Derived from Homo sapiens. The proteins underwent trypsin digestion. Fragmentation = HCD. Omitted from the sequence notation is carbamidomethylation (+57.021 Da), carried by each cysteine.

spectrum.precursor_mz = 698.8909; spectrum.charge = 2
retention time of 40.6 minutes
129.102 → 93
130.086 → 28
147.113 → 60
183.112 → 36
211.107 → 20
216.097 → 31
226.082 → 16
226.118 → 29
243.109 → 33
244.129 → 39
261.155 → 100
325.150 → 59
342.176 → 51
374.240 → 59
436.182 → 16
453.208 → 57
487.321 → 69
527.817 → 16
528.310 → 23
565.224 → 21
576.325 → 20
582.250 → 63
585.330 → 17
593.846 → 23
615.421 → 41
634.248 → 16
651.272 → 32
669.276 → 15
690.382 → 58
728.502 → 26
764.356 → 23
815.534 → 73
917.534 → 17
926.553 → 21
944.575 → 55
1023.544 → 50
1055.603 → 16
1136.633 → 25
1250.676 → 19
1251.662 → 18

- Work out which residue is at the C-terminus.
  Lysine, written K.

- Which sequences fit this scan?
  (pyro)-QVNQESLKLLNK, 0.99

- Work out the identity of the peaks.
  * 129.102 = y1-H2O
* 130.086 = y1-NH3
* 147.113 = y1
* 183.112 = a2
* 211.107 = b2
* 243.109 = internal NQ
* 244.129 = y2-NH3
* 261.155 = y2
* 325.150 = b3
* 342.176 = internal VNQ
* 374.240 = y3
* 436.182 = b4-NH3
* 453.208 = b4
* 487.321 = y4
* 527.817 = y9-H2O++
* 528.310 = y9-NH3++
* 565.224 = b5-NH3
* 582.250 = b5
* 585.330 = y10-NH3++
* 593.846 = y10++
* 615.421 = y5
* 651.272 = b6-H2O
* 669.276 = b6
* 690.382 = prec-NH3++
* 728.502 = y6
* 764.356 = b7-H2O
* 815.534 = y7
* 944.575 = y8
* 1023.544 = b9
* 1055.603 = y9-NH3
* 1136.633 = b10
* 1250.676 = b11

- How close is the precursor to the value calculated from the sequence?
  The deviation from the calculated m/z of 698.8934 is -3.5 ppm.

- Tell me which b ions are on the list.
  b2, b3, b4, b5, b6, b9, b10 and b11.

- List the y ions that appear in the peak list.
  y1, y2, y3, y4, y5, y6, y7, y8 and y10.

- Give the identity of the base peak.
  The signal at m/z 261.155 is annotated y2: the last 2 residues (NK), charge 1+.